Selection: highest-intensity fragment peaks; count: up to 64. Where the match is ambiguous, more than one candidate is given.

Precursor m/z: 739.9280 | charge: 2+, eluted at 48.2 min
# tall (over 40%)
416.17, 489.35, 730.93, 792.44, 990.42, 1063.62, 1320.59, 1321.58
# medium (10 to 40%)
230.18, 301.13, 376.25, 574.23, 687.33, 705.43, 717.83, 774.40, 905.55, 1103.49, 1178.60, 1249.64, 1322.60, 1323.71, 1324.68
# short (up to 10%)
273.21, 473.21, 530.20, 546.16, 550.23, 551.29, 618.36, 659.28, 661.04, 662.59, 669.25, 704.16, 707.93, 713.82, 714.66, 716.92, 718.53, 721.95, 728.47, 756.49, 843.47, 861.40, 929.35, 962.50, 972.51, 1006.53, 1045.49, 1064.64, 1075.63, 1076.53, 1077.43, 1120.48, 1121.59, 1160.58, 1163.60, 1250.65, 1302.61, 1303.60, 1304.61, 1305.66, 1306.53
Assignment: [+229.1629]-ADGTISSEIK[+229.1629] - near certain, 99%
Mass error: +1.4 ppm; Intensity explained: 64%; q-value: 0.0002; From protein: Selenocysteine insertion sequence-binding protein 2 (SECISBP2, Q96T21); Protein positions: 164-173; Observed mass: 1477.841 Da; Residues the ladder does not order: none
Interpreted peaks:
ion	m/z
y8	1063.62
b2	416.17
parent-H2O++	730.93
b8	990.42
y2	489.35
y5	792.44
y1	376.25
b9	1103.49
b5	687.33
b4	574.23
y9	1178.60
y6	905.55
b6	774.40
y4	705.43
b1	301.13
y3	618.36
y7	1006.53
b8-H2O	972.51
y8-H2O	1045.49
b7-H2O	843.47
b5-H2O	669.25
b3	473.21
b7	861.40
a8	962.50
b6-H2O	756.49
y9-H2O	1160.58
a1	273.21
y8 isotope	1064.64
a9	1075.63

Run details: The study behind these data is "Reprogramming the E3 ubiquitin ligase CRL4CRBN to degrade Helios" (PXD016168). Origin (species): Homo sapiens. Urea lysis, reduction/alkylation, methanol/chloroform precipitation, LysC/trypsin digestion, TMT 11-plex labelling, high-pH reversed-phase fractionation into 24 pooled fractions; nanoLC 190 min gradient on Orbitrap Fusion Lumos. Recorded for this sample: run type: fraction series; strain: Jurkat; material: cells; health: T-cell acute lymphoblastic leukemia cell line; time: 4 hours; tmt channels: vehicle (DMSO) x3, ALV1 1 µM, ALV2 1 µM; fraction: 5. Peptides were generated by digestion with trypsin. The spectra come from Orbitrap Fusion Lumos, and fragmentation was by CID. Fragment m/z values are accurate only to about 0.5.